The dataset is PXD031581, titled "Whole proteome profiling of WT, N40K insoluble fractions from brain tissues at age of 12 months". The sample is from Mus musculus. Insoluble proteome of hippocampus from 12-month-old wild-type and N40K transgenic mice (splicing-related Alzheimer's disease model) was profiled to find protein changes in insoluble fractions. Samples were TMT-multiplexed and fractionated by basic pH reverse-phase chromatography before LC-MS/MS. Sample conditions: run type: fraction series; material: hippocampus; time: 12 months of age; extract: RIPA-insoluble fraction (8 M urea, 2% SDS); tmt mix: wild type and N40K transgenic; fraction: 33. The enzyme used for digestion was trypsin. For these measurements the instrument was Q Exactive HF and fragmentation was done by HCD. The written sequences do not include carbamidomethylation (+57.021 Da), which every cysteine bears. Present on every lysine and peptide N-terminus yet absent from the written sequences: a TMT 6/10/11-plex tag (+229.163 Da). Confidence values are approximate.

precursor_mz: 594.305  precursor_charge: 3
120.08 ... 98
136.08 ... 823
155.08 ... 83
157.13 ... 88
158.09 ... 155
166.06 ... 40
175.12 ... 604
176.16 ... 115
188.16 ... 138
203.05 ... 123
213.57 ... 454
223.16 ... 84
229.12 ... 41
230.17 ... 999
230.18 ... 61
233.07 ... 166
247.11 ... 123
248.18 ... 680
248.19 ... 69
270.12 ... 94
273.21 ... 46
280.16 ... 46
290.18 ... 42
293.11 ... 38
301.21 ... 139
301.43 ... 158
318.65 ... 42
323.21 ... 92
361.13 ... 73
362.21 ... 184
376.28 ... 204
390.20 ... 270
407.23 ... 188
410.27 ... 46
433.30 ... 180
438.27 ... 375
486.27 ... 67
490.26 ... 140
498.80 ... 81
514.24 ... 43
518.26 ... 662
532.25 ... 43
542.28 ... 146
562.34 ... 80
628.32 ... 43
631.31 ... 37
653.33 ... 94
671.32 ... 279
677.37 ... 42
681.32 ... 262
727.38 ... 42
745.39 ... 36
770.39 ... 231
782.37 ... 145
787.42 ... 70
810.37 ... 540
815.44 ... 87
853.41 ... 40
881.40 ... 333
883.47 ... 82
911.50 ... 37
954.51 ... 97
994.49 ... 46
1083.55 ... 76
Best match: CQYEALVENNRR
Confidence in the match: secure
Close rivals: nothing close
Modifications: only the fixed ones | Calculated monoisotopic mass: 1779.8889 Da | Backbone bonds with an ion: 8 of 11 | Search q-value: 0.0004 | Precursor neutral mass: 1779.893 Da | Residues whose order the peaks leave open: V7-E8, N9-R11
What each peak is: Y immonium at 136.08, y1-NH3 at 158.09, y1 at 175.12, VE internal at 229.12, intact tag at 230.17, y4++ at 280.16, YE internal at 293.11, a1 at 362.21, b1 at 390.20, y8++ at 486.27, a2 at 490.26, ENNR internal at 514.24, b2 at 518.26, y4-NH3 at 542.28, a3 at 653.33, y5-NH3 at 671.32, b3 at 681.32, y6-NH3 at 770.39, a4 at 782.37, y6 at 787.42, b4 at 810.37, a5 at 853.41, b5 at 881.40, y7-NH3 at 883.47, y8-NH3 at 954.51, b6 at 994.49, y9-NH3 at 1083.55